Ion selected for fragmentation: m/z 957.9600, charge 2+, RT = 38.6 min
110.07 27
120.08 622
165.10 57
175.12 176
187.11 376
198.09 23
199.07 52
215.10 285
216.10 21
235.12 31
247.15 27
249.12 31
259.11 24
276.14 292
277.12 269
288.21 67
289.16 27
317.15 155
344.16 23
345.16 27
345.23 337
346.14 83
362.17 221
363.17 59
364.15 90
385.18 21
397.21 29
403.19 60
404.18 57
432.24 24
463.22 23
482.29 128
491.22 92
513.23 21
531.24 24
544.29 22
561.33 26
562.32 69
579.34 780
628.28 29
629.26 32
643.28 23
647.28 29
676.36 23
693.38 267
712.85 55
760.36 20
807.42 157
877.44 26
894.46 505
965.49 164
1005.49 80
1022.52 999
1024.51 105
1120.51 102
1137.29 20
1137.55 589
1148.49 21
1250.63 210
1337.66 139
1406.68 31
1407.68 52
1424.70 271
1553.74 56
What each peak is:
175.12 → y1
288.21 → y2
345.23 → y3
482.29 → y4
579.34 → y5
693.38 → y6
807.42 → y7
894.46 → y8
965.49 → y9
1022.52 → y10
1137.55 → y11
1250.63 → y12
1337.66 → y13
1424.70 → y14
712.85 → y14++
1553.74 → y15
215.10 → b2
362.17 → b3
491.22 → b4
562.32 → y5-NH3
877.44 → y8-NH3
1005.49 → y10-NH3
1120.51 → y11-NH3
1406.68 → y14-H2O
1407.68 → y14-NH3
344.16 → b3-H2O
647.28 → b6-H2O
760.36 → b7-H2O
187.11 → a2
463.22 → a4
235.12 → internal PH
247.15 → internal VF
249.12 → internal FQ(+0.98)-CO
277.12 → internal FQ(+0.98)
346.14 → internal FQ(+0.98)S-H2O
364.15 → internal FQ(+0.98)S
110.07 → Imm-H
120.08 → Imm-F
Match: DVFQ(+0.98)SSLDGASNNPHGLR
How sure: 99%
Precursor error: +9.7 ppm; Protein: Melanoma-associated antigen B10 (MAGEB10, Q96LZ2); Species: Homo sapiens; Measured neutral mass: 1913.905 Da

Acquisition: Taxonomy: Homo sapiens. The proteins had been digested by trypsin. Which fragmentation method? HCD.